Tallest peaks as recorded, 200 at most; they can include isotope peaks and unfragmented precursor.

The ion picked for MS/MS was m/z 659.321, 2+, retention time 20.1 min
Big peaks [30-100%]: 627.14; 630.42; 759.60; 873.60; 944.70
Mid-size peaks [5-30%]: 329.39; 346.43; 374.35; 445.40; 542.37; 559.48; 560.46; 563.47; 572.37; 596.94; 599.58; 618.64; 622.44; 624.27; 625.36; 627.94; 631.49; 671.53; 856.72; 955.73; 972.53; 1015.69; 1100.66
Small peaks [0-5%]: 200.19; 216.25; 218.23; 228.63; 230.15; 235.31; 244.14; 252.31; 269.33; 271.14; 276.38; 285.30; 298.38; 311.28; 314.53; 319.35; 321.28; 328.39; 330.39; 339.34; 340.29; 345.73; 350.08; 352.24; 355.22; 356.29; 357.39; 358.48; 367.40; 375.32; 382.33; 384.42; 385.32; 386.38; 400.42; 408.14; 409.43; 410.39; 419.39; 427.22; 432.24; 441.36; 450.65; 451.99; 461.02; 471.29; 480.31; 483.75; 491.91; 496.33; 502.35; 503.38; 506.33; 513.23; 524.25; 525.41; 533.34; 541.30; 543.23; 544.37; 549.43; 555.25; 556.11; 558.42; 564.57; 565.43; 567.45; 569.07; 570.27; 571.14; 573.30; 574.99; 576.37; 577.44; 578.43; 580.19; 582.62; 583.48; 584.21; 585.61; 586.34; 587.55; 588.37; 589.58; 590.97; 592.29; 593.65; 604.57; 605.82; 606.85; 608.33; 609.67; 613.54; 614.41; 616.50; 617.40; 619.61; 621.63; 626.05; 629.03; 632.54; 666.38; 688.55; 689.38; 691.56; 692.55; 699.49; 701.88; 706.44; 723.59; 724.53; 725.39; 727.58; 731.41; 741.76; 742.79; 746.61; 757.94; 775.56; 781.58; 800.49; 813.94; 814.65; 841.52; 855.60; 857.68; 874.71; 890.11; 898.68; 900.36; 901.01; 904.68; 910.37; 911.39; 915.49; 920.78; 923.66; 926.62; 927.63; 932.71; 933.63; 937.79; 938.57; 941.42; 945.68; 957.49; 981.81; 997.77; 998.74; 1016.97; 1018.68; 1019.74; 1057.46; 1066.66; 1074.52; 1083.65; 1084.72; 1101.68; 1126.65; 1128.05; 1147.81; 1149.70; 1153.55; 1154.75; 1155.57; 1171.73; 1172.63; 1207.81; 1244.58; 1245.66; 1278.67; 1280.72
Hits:
- SSQAANEANVQAK [99%]
Theoretical neutral mass: 1316.6321 Da | Explained intensity: 43% | Stretches of unproven order: N9-V10
Fragment matches: {"285.30": "b_3-H2O", "328.39": "y_3-H2O", "329.39": "y_3-NH3", "346.43": "y_3", "356.29": "b_4-H2O", "374.35": "b_4", "375.32": "b_4 13C", "445.40": "b_5 or y_4", "559.48": "y_5", "560.46": "y_5 13C", "563.47": "y_11-H2O(2+)", "572.37": "y_11(2+)", "613.54": "y_6-NH3", "614.41": "y_6-NH3 13C", "630.42": "y_6", "631.49": "y_6 13C", "671.53": "b_7-NH3", "688.55": "b_7", "689.38": "b_7 13C", "759.60": "y_7", "873.60": "y_8", "874.71": "y_8 13C", "927.63": "y_9-NH3", "944.70": "y_9", "945.68": "y_9 13C", "972.53": "b_10", "1015.69": "y_10", "1083.65": "b_11-NH3", "1084.72": "b_11-NH3 13C", "1100.66": "b_11", "1101.68": "b_11 13C", "1171.73": "b_12", "1172.63": "b_12 13C"}

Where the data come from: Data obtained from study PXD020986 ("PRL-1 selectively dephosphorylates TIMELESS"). The analysed material came from Drosophila melanogaster. The sample: strain: S2; material: cells, immunoprecipitated gel band. Protein cleavage by trypsin. Recorded with CID fragmentation (instrument: LTQ Orbitrap Elite). Fragment m/z values are accurate only to about 0.5.